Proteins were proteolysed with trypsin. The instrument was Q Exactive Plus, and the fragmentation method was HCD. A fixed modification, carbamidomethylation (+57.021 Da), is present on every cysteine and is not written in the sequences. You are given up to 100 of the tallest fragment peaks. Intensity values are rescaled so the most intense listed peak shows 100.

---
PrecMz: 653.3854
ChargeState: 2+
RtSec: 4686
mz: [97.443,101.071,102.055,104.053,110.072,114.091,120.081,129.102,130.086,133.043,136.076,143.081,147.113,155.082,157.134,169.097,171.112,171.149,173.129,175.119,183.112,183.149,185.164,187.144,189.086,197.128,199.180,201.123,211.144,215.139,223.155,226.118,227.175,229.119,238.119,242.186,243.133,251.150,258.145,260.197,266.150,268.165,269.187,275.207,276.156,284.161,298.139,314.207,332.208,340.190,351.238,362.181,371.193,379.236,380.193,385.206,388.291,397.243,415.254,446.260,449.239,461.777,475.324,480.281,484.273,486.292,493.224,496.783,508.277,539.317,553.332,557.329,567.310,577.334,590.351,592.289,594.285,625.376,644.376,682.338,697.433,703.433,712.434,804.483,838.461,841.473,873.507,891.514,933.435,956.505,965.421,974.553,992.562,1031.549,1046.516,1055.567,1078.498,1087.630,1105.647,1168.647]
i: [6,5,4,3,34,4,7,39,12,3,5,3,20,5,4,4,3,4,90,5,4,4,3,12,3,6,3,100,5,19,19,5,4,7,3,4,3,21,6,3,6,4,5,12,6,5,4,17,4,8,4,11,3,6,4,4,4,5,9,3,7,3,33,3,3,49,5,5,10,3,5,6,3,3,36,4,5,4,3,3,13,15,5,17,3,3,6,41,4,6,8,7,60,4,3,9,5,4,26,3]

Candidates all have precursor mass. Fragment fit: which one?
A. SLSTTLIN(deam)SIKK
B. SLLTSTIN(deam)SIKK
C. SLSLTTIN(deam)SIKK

It's B: SLLTSTIN(deam)SIKK. Matching the b and y ions to the spectrum gives 10 for A, 16 for B and 11 for C.

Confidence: 99%
Peak assignments:
  201.123 b2+
  173.129 a2+
  992.562 y9+
  891.514 y8+
  129.102 y1-H2O+
  590.351 y5+
  475.324 y4+
  1105.647 y10+
  147.113 y1+
  215.139 int LT
  314.207 b3+
  804.483 y7+
  703.433 y6+
  275.207 y2+
  130.086 y1-NH3+
  187.144 int LT-CO
  415.254 b4+
  974.553 y9-H2O+
  229.119 int IN(deam)
  873.507 y8-H2O+
  197.128 int LT-H2O
  553.332 y10++
  496.783 y9++
  397.243 b4-H2O+
  388.291 y3+
  183.112 b2-H2O+
  1087.630 y10-H2O+
  227.175 int LL
  242.186 int IK
  644.376 precursor-H2O++
  446.260 y8++
  189.086 int TS
  199.180 int LL-CO
  484.273 b5-H2O+